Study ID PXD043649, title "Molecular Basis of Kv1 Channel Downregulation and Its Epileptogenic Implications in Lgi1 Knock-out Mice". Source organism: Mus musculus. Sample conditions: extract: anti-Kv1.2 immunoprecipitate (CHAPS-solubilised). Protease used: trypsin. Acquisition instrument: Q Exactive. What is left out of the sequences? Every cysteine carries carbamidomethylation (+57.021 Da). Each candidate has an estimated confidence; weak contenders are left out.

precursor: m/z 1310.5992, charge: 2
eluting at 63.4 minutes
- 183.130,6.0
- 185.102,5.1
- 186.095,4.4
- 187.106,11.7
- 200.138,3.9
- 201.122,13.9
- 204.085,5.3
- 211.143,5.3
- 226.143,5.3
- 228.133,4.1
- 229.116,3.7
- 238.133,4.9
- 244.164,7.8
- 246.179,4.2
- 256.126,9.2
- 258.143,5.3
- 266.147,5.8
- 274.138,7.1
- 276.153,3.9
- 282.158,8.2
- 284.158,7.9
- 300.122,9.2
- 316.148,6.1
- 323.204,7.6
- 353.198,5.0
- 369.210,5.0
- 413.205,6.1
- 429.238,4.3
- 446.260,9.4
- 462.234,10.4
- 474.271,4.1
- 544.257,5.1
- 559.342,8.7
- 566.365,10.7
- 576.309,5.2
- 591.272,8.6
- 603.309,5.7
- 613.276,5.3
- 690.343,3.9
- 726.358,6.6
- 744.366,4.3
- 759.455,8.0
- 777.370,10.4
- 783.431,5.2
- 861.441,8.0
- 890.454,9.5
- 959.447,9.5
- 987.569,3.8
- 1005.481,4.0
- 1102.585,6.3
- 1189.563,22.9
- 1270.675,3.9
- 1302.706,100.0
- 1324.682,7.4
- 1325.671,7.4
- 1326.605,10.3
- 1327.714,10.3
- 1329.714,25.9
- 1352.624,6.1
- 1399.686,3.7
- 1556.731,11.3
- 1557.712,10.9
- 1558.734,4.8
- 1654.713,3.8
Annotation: none
Rank 1: unidentified
Measured neutral mass: 2619.184 Da